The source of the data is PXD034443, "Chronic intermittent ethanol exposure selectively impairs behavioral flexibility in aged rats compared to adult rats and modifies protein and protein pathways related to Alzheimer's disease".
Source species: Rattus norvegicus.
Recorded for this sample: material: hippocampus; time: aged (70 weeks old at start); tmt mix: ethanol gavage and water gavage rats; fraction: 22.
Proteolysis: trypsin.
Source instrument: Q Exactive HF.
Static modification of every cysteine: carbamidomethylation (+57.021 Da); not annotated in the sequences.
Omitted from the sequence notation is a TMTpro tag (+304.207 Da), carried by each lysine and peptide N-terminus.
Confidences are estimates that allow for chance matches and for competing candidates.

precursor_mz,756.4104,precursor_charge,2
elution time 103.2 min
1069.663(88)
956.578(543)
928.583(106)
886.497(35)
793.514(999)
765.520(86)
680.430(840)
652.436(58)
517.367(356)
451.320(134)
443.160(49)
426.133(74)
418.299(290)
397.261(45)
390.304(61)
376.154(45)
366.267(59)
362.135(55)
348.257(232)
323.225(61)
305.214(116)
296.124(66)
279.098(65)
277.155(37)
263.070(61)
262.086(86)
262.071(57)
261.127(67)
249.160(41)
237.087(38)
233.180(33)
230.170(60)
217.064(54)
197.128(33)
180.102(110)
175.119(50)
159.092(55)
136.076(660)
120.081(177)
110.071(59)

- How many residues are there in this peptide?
  Peptide length = 9 residues.

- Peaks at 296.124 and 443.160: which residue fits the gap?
  A residue mass of 147.035, that of methionine (M) with oxidation, matches the observed gap of 147.036.

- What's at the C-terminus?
  Tyrosine, i.e. Y.

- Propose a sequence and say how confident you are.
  {"LVYLYLM[+15.9949]NY": 0.99}

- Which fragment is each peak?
    136.076 imm. Y
  249.160 YL-CO internal
  261.127 LM[+15.9949] internal
  262.086 M[+15.9949]N internal
  277.155 YL internal
  279.098 y2-NH3
  296.124 y2
  305.214 cleaved tag
  390.304 a1
  418.299 b1
  426.133 y3-NH3
  443.160 y3
  517.367 b2
  652.436 a3
  680.430 b3
  765.520 a4
  793.514 b4
  928.583 a5
  956.578 b5
  1069.663 b6

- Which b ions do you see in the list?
  b1, b2, b3, b4, b5 and b6.

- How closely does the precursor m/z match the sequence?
  Calc. m/z 756.4106, error -0.3 ppm.

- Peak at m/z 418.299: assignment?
  The peak at m/z 418.299 belongs to b1, i.e. the first residue (L), charge 1+.

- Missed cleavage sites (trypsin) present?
  No, none.